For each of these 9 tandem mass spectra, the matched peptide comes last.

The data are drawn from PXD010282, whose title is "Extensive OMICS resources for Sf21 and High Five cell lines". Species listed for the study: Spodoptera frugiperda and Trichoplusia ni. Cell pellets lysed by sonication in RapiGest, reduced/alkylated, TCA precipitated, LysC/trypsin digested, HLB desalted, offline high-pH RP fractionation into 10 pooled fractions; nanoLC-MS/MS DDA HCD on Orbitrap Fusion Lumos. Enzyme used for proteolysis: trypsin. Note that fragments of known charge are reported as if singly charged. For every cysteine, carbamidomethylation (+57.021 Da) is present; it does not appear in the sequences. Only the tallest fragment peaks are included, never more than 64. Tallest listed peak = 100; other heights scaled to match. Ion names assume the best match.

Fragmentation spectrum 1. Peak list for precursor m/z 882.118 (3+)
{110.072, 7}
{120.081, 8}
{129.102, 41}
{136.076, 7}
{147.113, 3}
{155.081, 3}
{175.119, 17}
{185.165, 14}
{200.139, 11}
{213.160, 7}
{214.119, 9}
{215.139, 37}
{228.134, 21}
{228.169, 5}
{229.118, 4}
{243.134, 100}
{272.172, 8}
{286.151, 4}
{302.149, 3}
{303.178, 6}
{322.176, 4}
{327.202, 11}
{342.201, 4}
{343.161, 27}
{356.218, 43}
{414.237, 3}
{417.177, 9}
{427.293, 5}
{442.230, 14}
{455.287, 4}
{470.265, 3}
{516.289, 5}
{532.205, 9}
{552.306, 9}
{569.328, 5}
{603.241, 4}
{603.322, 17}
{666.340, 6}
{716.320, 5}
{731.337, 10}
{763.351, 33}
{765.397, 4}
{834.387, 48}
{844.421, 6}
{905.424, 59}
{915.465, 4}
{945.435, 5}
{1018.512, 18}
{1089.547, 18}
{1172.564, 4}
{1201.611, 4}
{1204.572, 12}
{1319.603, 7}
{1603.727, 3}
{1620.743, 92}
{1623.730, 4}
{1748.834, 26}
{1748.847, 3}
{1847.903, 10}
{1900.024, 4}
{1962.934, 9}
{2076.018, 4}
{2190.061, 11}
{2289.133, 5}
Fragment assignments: 175.119 is y1, 303.178 is y2, 516.289 is y4, 603.322 is y5, 763.351 is y6, 834.387 is y7, 905.424 is y8, 1018.512 is y9, 1089.547 is y10, 1204.572 is y11, 1319.603 is y12, 1620.743 is y15, 1748.834 is y16, 1847.903 is y17, 1962.934 is y18, 2076.018 is y19, 2190.061 is y20, 2289.133 is y21, 1201.611 is y22++, 844.421 is y23+++, 243.134 is b2, 356.218 is b3, 455.287 is b4, 569.328 is b5, 286.151 is y2-NH3, 1603.727 is y15-NH3, 552.306 is b5-NH3, 215.139 is a2, 427.293 is a4, 155.081 is internal PG, 185.165 is internal LV-CO, 200.139 is internal NI-CO, 213.160 is internal LV, 214.119 is internal VN, 228.134 is internal NI, 228.169 is internal VK, 229.118 is internal ID, 302.149 is internal PGF, 327.202 is internal LVN, 342.201 is internal ELV, 343.161 is internal NID, 417.177 is internal PGFD, 442.230 is internal VNID, 532.205 is internal PGFDD, 603.241 is internal PGFDDA, 120.081 is immonium F
Rank 1: LELVNIDVKPGFDDALAACSNVQR
Confidence in the match: 0.99
Intensity explained: 86% | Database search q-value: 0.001

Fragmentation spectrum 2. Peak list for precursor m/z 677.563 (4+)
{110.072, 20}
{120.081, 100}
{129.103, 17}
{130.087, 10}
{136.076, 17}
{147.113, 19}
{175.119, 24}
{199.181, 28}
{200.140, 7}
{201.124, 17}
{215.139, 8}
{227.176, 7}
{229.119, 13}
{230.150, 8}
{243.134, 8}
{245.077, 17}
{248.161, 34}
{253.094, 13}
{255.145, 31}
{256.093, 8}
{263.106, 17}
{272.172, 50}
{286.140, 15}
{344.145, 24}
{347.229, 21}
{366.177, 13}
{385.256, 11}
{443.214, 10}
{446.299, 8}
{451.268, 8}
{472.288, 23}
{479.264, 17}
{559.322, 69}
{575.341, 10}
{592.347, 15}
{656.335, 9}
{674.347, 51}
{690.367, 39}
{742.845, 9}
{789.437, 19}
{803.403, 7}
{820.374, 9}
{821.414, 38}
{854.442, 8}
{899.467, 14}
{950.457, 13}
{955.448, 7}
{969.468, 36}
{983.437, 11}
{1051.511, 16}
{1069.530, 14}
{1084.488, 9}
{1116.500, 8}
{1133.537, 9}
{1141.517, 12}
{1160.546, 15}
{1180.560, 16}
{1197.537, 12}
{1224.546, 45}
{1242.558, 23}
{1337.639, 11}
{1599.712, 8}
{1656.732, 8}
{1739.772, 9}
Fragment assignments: 175.119 is y1, 272.172 is y2, 385.256 is y3, 472.288 is y4, 559.322 is y5, 674.347 is y6, 821.414 is y7, 950.457 is y8, 1051.511 is y9, 286.140 is b3, 820.374 is b7, 983.437 is b8, 1084.488 is b9, 1141.517 is b10, 1242.558 is b11, 742.845 is b13++, 1599.712 is b14, 1656.732 is b15, 255.145 is y2-NH3, 656.335 is y6-H2O, 803.403 is y7-H2O, 1224.546 is b11-H2O, 1337.639 is b12-H2O, 1739.772 is b16-H2O, 955.448 is a8, 199.181 is internal LL-CO, 201.124 is internal SI, 215.139 is internal TL, 227.176 is internal LL, 229.119 is internal DL, 243.134 is internal LE, 245.077 is internal ED, 479.264 is internal DLLH, 110.072 is immonium H, 120.081 is immonium F, 136.076 is immonium Y
Rank 1: GDLLHM[Oxidation]HYTGTLEDGTEFDSSIPR
Confidence in the match: 0.99
Intensity explained: 64% | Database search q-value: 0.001

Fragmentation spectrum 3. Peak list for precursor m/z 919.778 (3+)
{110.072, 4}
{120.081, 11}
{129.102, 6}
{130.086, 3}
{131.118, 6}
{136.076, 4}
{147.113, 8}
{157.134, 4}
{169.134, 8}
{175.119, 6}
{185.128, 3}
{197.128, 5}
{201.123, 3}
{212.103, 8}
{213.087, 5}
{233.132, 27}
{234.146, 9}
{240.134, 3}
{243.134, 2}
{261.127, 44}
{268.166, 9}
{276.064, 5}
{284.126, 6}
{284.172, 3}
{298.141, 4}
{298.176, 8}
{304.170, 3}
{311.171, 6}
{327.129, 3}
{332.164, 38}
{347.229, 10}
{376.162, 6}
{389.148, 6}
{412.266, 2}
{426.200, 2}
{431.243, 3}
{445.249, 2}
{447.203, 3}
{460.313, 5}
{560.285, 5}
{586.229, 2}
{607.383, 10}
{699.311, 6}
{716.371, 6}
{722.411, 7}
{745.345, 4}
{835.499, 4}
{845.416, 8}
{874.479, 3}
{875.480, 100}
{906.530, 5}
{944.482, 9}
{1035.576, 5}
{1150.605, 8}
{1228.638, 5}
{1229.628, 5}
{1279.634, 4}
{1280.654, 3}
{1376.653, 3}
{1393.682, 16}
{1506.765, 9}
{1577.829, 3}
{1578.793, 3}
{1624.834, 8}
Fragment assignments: 147.113 is y1, 284.172 is y2, 431.243 is y3, 560.285 is y4, 716.371 is y6, 845.416 is y7, 944.482 is y8, 1228.638 is y11, 1624.834 is y15, 389.148 is b3, 699.311 is b6, 129.102 is y1-H2O, 130.086 is y1-NH3, 110.072 is immonium H, 120.081 is immonium F
Rank 1: LCDPNVTAFDPDALGNLVEGVEFHK
Confidence in the match: 0.90
Intensity explained: 17% | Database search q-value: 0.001

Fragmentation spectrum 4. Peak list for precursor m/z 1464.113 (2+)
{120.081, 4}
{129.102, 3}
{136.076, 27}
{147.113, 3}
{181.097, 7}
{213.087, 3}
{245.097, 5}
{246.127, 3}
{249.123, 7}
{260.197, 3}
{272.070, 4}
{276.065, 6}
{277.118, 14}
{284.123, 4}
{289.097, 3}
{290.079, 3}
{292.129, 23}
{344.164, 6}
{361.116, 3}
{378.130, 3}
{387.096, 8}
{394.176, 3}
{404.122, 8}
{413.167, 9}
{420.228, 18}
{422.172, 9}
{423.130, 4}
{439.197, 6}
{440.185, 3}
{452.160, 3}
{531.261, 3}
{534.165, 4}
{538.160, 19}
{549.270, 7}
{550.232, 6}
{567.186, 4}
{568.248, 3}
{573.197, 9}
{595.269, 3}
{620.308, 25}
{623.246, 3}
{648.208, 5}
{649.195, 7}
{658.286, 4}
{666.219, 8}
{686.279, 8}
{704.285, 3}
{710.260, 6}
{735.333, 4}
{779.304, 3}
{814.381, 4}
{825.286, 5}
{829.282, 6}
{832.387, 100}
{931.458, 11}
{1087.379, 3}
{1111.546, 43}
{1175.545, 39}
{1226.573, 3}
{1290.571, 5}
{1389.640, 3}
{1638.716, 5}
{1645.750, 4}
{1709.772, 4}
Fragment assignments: 147.113 is y1, 260.197 is y2, 420.228 is y3, 549.270 is y4, 620.308 is y5, 735.333 is y6, 832.387 is y7, 931.458 is y8, 1175.545 is y10, 1290.571 is y11, 1638.716 is y14, 277.118 is b2, 440.185 is b3, 129.102 is y1-H2O, 531.261 is y4-H2O, 814.381 is y7-H2O, 1111.546 is y10-CH4SO, 1226.573 is y11-CH4SO, 1389.640 is y12-CH4SO, 1645.750 is y15-CH4SO, 422.172 is b3-H2O, 550.232 is b4-H2O, 710.260 is b5-H2O, 825.286 is b6-H2O, 1087.379 is b8-H2O, 249.123 is a2, 213.087 is internal DP, 245.097 is internal PM[Oxidation], 272.070 is internal EC-H2O, 276.065 is internal CD, 284.123 is internal PDA, 289.097 is internal QC, 290.079 is internal EC, 292.129 is internal YQ, 344.164 is internal PM[Oxidation]V, 361.116 is internal AEC, 378.130 is internal DFD, 404.122 is internal QCD, 413.167 is internal PDAE, 439.197 is internal FYQ, 452.160 is internal YQC, 538.160 is internal CDFD, 567.186 is internal YQCD, 573.197 is internal PDAEC, 686.279 is internal PDAECL, 120.081 is immonium F, 136.076 is immonium Y
Rank 1: EFYQCDFDIAGQYDPM[Oxidation]VPDAECLK
Confidence in the match: 0.99
Intensity explained: 87% | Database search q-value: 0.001

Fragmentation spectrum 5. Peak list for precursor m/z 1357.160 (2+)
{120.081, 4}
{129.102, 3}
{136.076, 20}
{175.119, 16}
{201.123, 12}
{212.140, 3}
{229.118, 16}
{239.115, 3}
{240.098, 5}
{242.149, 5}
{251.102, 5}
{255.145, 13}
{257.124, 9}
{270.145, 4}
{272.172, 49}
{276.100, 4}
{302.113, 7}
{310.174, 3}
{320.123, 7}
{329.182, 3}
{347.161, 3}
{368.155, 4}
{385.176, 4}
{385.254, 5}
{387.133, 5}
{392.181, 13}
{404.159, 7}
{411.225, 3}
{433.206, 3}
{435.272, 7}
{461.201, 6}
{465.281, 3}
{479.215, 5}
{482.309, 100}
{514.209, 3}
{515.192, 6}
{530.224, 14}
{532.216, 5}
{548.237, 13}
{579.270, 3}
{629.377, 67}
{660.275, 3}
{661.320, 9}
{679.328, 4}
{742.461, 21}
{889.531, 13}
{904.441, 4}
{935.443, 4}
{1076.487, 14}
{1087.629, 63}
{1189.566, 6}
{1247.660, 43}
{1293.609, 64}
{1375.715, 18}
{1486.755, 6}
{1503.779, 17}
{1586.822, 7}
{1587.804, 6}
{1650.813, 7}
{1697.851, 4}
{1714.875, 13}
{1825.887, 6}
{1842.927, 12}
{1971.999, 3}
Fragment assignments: 175.119 is y1, 272.172 is y2, 385.254 is y3, 482.309 is y4, 629.377 is y5, 742.461 is y6, 889.531 is y7, 1087.629 is y9, 1247.660 is y10, 1375.715 is y11, 1503.779 is y12, 1650.813 is y13, 229.118 is b2, 392.181 is b3, 479.215 is b4, 679.328 is b6, 935.443 is b8, 255.145 is y2-NH3, 465.281 is y4-NH3, 1486.755 is y12-NH3, 1586.822 is y13-CH4SO, 1714.875 is y14-CH4SO, 1842.927 is y15-CH4SO, 461.201 is b4-H2O, 548.237 is b5-H2O, 661.320 is b6-H2O, 201.123 is a2, 242.149 is internal LQ, 251.102 is internal YS, 257.124 is internal QQ, 276.100 is internal QM[Oxidation], 329.182 is internal SLQ, 404.159 is internal QQM[Oxidation], 514.209 is internal QQCP, 532.216 is internal QQQM[Oxidation], 120.081 is immonium F, 136.076 is immonium Y
Rank 1: DIYSSLQQQM[Oxidation]QQCPTFLFPLPR
Confidence in the match: 0.99
Intensity explained: 76% | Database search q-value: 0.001 | From protein: ATP synthase mitochondrial F1 complex assembly factor 1 (LOC118270114, A0A2H1V782)

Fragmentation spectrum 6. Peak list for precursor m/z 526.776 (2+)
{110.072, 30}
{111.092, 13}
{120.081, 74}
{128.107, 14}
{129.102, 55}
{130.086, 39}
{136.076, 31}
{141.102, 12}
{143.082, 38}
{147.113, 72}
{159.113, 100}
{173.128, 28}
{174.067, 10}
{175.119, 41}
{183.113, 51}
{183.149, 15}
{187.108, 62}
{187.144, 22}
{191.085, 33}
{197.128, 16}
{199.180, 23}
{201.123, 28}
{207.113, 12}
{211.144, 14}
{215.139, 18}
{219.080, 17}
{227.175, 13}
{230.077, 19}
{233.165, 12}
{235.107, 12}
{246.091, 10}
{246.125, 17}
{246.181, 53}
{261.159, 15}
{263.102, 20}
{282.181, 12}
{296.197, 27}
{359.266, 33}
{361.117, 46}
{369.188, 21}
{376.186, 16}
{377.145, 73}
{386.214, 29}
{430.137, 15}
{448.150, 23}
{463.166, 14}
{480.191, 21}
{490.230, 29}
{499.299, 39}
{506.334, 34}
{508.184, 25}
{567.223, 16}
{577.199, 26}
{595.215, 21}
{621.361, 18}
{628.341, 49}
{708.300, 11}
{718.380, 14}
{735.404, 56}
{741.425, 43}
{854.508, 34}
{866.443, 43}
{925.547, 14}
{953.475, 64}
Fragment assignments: 147.113 is y1, 246.181 is y2, 359.266 is y3, 506.334 is y4, 621.361 is y5, 735.404 is y6, 866.443 is y7, 953.475 is y8, 187.108 is b2, 129.102 is y1-H2O, 130.086 is y1-NH3, 718.380 is y6-NH3, 159.113 is a2, 361.117 is internal MND, 376.186 is internal DFI, 377.145 is internal NDF, 448.150 is internal SMND, 490.230 is internal NDFI, 508.184 is internal MNDF, 120.081 is immonium F
Rank 1: VSMNDFIVK
Confidence in the match: 0.99
Intensity explained: 49% | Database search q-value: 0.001

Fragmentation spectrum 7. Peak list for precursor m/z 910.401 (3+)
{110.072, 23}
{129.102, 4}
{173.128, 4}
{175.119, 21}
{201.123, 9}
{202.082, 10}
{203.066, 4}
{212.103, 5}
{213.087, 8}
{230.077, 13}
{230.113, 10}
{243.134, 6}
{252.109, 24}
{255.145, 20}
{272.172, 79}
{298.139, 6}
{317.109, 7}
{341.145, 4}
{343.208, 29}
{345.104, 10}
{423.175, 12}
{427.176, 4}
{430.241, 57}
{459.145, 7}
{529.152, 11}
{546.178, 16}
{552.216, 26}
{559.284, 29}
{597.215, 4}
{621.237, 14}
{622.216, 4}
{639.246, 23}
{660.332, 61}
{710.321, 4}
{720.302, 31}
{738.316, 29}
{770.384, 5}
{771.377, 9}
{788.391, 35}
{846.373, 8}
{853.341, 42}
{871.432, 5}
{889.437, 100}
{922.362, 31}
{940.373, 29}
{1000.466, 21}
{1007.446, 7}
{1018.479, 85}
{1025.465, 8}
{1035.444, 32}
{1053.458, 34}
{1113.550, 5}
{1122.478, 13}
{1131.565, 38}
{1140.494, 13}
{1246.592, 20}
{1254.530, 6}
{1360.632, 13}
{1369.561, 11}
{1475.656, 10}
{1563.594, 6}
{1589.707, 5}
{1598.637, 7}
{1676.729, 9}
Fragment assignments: 175.119 is y1, 272.172 is y2, 343.208 is y3, 430.241 is y4, 559.284 is y5, 660.332 is y6, 788.391 is y7, 889.437 is y8, 1018.479 is y9, 1131.565 is y10, 1246.592 is y11, 1360.632 is y12, 1475.656 is y13, 1589.707 is y14, 1676.729 is y15, 252.109 is b2, 423.175 is b4, 552.216 is b5, 639.246 is b6, 738.316 is b7, 853.341 is b8, 427.176 is b8++, 940.373 is b9, 1053.458 is b10, 1140.494 is b11, 1254.530 is b12, 1369.561 is b13, 1598.637 is b15, 1035.444 is b19++, 255.145 is y2-NH3, 770.384 is y7-H2O, 871.432 is y8-H2O, 1000.466 is y9-H2O, 1113.550 is y10-H2O, 621.237 is b6-H2O, 622.216 is b6-NH3, 720.302 is b7-H2O, 922.362 is b9-H2O, 1122.478 is b11-H2O, 710.321 is a7, 1025.465 is a10, 173.128 is internal SL-CO, 201.123 is internal SL, 202.082 is internal SN, 203.066 is internal DS, 212.103 is internal TQ-H2O, 230.077 is internal ND, 230.113 is internal TQ, 243.134 is internal LE, 317.109 is internal SND, 345.104 is internal DND, 459.145 is internal NDND, 110.072 is immonium H
Rank 1: HNGNESVDSLSNDNDLETQTESAPR
Confidence in the match: 0.99
Intensity explained: 93% | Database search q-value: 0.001

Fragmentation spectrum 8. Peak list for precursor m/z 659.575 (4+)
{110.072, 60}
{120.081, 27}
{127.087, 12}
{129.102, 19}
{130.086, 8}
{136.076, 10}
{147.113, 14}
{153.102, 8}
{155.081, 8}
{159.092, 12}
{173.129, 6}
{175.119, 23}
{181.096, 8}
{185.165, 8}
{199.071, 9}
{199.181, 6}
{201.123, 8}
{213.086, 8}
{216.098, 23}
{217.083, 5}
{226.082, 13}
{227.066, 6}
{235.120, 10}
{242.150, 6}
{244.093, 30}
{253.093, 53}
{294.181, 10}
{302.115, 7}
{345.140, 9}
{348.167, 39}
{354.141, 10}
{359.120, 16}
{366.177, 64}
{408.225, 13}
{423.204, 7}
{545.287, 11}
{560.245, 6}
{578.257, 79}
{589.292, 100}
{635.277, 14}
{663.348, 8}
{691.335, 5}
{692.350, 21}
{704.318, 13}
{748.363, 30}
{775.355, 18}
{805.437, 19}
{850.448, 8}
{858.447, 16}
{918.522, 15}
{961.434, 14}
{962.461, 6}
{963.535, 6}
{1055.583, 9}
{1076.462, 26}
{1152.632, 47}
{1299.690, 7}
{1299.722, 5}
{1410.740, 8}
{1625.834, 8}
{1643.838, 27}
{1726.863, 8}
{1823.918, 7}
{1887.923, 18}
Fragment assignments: 147.113 is y1, 294.181 is y2, 408.225 is y3, 545.287 is y4, 692.350 is y5, 805.437 is y6, 918.522 is y7, 1055.583 is y8, 1152.632 is y9, 1299.690 is y10, 1643.838 is y13, 1887.923 is y15, 253.093 is b2, 366.177 is b3, 578.257 is b5, 691.335 is b6, 748.363 is b7, 129.102 is y1-H2O, 130.086 is y1-NH3, 1410.740 is y11-NH3, 1625.834 is y13-H2O, 1726.863 is y14-CH4SO, 1823.918 is y15-CH4SO, 348.167 is b3-H2O, 560.245 is b5-H2O, 663.348 is a6, 127.087 is internal GP-CO, 155.081 is internal GP, 199.071 is internal SE-H2O, 213.086 is internal PD, 217.083 is internal SE, 235.120 is internal PH, 302.115 is internal GPM[Oxidation], 345.140 is internal SEQ, 110.072 is immonium H, 120.081 is immonium F
Rank 1: HDIPDIGPM[Oxidation]SEQFPHLIFHNFK
Confidence in the match: 0.99
Intensity explained: 62% | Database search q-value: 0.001

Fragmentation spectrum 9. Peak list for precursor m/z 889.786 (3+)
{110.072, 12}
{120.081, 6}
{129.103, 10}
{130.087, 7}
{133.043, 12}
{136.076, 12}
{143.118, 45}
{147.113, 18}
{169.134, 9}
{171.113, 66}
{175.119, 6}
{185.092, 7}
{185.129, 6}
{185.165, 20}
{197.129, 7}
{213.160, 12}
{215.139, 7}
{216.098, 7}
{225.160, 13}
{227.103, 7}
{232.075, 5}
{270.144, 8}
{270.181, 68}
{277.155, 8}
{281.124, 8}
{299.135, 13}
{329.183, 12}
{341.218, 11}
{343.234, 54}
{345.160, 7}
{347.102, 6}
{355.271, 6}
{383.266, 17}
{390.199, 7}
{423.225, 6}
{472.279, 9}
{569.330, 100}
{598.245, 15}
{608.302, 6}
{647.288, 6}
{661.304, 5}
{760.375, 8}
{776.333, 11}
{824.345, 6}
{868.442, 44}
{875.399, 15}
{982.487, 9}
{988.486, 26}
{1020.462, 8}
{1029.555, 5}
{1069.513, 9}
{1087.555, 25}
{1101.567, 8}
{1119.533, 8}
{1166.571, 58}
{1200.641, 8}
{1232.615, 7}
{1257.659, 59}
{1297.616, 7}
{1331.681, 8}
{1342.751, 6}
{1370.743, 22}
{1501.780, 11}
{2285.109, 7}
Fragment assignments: 147.113 is y1, 343.234 is y3, 472.279 is y4, 569.330 is y5, 868.442 is y8, 982.487 is y9, 1069.513 is y10, 1166.571 is y11, 1297.616 is y12, 171.113 is b2, 270.181 is b3, 383.266 is b4, 1029.555 is b10, 1257.659 is b12, 1370.743 is b13, 1501.780 is b14, 129.103 is y1-H2O, 130.087 is y1-NH3, 143.118 is a2, 355.271 is a4, 1342.751 is a13, 169.134 is internal PV-CO, 185.092 is internal PS, 185.165 is internal VI-CO, 197.129 is internal PV, 213.160 is internal VI, 227.103 is internal PE, 281.124 is internal PSN-H2O, 299.135 is internal PSN, 423.225 is internal PEPV, 598.245 is internal PSNPSD, 110.072 is immonium H
Rank 1: AVVIVDSAHHLDLMPSNPSDPEPVK
Confidence in the match: 0.99
Intensity explained: 72% | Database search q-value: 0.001